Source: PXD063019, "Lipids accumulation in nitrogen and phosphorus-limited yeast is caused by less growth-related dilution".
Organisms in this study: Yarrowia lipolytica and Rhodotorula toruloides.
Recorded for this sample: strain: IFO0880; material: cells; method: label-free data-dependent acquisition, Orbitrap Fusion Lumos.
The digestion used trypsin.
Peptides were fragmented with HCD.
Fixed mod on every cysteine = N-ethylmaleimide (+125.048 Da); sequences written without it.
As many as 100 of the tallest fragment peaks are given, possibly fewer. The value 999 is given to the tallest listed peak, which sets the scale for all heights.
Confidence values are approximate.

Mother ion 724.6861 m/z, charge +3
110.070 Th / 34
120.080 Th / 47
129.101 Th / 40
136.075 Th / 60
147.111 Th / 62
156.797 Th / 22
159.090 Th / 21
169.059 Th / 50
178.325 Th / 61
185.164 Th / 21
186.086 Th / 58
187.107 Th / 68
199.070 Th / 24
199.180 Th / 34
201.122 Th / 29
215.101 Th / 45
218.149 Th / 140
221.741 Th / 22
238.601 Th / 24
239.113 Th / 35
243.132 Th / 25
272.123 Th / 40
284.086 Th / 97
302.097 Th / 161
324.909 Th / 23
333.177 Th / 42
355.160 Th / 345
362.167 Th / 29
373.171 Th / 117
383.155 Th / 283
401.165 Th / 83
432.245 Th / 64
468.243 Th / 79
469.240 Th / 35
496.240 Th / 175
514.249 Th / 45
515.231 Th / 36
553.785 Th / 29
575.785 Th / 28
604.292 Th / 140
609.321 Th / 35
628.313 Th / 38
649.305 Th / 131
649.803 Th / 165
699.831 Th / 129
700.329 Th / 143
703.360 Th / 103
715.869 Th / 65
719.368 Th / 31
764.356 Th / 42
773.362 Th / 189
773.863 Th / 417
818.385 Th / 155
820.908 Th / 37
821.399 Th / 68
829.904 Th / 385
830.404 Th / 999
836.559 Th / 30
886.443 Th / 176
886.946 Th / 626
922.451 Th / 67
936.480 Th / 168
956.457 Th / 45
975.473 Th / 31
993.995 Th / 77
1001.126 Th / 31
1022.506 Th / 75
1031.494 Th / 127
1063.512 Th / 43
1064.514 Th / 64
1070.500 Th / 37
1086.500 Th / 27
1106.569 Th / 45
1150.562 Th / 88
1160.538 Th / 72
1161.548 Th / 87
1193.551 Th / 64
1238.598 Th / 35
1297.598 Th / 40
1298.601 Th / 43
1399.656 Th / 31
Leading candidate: EGDVILFTHEGGVDVGDVDAK
ID confidence: 99%
Chemical formula: C94H146N24O35 | Monoisotopic mass: 2171.0382 Da | Error: -0.8 ppm | Share of listed intensity explained: 49% | Cleavages seen: 15 of 20 | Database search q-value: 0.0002 | Neutral mass: 2171.036 Da
Explained peaks:
110.070	Imm-H
120.080	Imm-F
129.101	y1-H2O
147.111	y1
169.059	b2-H2O
187.107	internal-DV-CO
201.122	y2-NH3
215.101	internal-DV
218.149	y2
239.113	internal-TH
272.123	internal-GDV
284.086	b3-H2O
302.097	b3
333.177	y3
373.171	a4
383.155	b4-H2O
401.165	b4
432.245	y4
496.240	b5-H2O
514.249	b5
604.292	y6
609.321	b6-H2O
649.305	y13++
649.803	y13++ M+1
699.831	y14++
700.329	y14++ M+1
703.360	y7
764.356	y15-H2O++
773.362	y15++
818.385	y8
820.908	y16-H2O++
821.399	y16-NH3++
829.904	y16++
886.443	y17++
956.457	y10-H2O
1031.494	y11
1160.538	y12
1161.548	y12 M+1
1297.598	y13
1298.601	y13 M+1